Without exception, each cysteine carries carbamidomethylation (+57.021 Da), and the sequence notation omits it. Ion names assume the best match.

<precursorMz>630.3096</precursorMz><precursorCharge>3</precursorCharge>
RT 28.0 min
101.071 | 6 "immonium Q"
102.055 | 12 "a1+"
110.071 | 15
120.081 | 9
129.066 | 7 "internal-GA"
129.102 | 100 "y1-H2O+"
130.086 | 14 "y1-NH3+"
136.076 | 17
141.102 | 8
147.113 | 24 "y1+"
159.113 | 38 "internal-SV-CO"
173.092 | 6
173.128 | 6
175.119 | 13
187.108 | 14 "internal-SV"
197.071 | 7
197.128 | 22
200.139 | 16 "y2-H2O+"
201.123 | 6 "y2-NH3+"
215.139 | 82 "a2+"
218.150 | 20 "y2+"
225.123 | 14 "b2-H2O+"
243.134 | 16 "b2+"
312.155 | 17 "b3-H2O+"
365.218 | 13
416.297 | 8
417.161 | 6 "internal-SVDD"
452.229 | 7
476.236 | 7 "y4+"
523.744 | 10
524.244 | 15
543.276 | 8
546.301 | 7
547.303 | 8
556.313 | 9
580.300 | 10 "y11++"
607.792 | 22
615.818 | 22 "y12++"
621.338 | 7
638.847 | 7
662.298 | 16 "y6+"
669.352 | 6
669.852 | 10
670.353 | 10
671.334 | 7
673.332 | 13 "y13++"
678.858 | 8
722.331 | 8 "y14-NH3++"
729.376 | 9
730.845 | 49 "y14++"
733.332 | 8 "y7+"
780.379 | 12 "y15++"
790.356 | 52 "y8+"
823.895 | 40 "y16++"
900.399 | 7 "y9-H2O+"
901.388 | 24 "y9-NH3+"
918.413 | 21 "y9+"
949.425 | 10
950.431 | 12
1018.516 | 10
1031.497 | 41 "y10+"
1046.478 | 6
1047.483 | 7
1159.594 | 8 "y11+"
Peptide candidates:
#1 ELSVDDAKLQGAGEEEAK - 0.99
PTMs: none; Elemental formula: C78H129N21O33; Calculated monoisotopic mass: 1887.9062 Da; Precursor mass error: +0.4 ppm; Backbone bonds with an ion: 14 of 17; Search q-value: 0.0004; Species: Homo sapiens; Measured neutral mass: 1887.907 Da; Residues whose order the peaks leave open: E1-L2, G13-E14

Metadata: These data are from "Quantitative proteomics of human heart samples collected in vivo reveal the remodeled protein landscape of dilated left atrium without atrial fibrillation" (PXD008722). The analysed material came from Homo sapiens. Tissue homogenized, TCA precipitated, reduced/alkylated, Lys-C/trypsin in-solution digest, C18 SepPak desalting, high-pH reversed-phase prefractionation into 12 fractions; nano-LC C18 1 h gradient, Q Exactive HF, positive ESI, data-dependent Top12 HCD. Recorded for this sample: material: right atrium biopsy; clinical group: mitral valve regurgitation; fraction: 9. Protein digestion was performed with trypsin. Peptides were fragmented with HCD.